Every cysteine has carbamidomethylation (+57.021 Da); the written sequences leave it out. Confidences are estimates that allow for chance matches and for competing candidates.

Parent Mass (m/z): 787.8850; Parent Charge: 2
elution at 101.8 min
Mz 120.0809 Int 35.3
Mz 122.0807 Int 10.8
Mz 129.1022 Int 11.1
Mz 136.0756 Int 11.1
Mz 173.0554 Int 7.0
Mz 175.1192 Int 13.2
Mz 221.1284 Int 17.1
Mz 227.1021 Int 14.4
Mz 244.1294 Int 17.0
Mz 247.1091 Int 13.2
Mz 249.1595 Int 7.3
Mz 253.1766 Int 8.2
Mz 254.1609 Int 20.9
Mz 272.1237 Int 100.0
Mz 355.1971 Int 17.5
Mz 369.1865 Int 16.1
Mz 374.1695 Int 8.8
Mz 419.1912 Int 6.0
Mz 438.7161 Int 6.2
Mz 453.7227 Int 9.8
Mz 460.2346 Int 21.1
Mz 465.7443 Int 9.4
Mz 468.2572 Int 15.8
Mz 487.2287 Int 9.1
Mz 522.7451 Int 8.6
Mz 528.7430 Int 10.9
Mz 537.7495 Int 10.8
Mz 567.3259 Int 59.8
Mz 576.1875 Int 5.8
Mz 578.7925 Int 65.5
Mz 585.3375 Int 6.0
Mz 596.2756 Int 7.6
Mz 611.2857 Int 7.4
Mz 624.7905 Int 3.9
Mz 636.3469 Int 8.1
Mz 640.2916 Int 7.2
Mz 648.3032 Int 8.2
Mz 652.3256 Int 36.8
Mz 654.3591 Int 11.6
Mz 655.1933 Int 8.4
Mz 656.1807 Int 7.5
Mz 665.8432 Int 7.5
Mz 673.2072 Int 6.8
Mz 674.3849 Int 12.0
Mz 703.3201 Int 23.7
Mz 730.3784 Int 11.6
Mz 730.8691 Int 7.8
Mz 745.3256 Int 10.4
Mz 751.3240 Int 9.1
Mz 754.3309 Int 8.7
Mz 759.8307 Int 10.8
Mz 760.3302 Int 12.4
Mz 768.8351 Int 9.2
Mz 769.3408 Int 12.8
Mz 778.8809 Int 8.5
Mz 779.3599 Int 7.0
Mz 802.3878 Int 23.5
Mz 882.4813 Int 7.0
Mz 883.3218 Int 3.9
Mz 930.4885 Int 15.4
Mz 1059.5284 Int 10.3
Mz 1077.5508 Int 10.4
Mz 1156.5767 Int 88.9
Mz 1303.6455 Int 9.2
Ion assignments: 247.11 = y2+ +PM, 460.23 = y4+ +GR, 703.32 = y6+ +NE, 802.39 = y7+ +V, 930.49 = y8+ +K, 465.74 = y8++, 1059.53 = y9+ +E, 1156.58 = y10+ +P, 578.79 = y10++, 1303.65 = y11+ +F, 652.33 = y11++, 730.38 = y13++ +GV, 173.06 = b2+ +DG, 272.12 = b3+ +V, 419.19 = b4+ +F, 244.13 = a3+, 778.88 = prec-H2O++, 227.10 = internal-PE, 254.16 = internal-RP, 355.20 = internal-PEK, 374.17 = internal-FPE, 120.08 = Imm-F
Peptide: DGVFPEKVNEGRPM
Estimated confidence: 99%
PTMs: none
Formula: C68H107N19O22S
Calculated mass: 1573.7559 Da
Mass error: -0.3 ppm
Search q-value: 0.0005
Measured neutral mass: 1573.755 Da
Order taken from the database: N9-E10, G11-R12, P13-M14

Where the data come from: The biological source of the sample is Phormidium sp. OSCR. Sample conditions: material: cell pellet; treatment: 13C-bicarbonate (2% 13C); setting: stirred photobioreactor, 16:8 h light:dark. Enzyme: trypsin. Tandem mass spectra were obtained on Q Exactive by means of HCD fragmentation.